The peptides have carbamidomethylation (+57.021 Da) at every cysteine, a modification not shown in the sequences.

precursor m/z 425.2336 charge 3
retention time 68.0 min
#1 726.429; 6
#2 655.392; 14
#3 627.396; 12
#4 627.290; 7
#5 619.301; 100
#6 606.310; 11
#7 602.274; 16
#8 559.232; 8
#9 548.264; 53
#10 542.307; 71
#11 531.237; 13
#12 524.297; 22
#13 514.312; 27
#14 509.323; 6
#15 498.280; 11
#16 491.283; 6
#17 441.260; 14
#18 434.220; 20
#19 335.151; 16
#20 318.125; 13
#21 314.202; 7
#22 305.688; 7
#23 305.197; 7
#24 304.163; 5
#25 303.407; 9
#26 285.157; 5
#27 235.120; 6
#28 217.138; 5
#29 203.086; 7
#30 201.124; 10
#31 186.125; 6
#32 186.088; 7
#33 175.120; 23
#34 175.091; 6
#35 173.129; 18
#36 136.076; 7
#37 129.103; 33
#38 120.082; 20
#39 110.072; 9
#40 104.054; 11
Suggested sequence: GRLNTLANVCR, 99%
PTMs: only the fixed ones | Monoisotopic mass: 1272.6721 Da | Mass error: +5.4 ppm | Bond coverage: 7 of 10 | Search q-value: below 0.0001 | Protein: 2-oxoglutarate dehydrogenase, mitochondrial (Ogdh1, A8JNU6) | Observed mass: 1272.679 Da
Fragment assignments: y1 175.120 | int. AN 186.088 | int. ANV 285.157 | y2-NH3 318.125 | y2 335.151 | y3 434.220 | b4 441.260 | a5 514.312 | b5-H2O 524.297 | y4-NH3 531.237 | b5 542.307 | y4 548.264 | y5-NH3 602.274 | y5 619.301 | a6 627.396 | b6 655.392 | b7 726.429

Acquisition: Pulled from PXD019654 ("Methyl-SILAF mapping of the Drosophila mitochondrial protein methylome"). The sample was obtained from Drosophila melanogaster. Proteolysis: trypsin. The fragmentation method was HCD.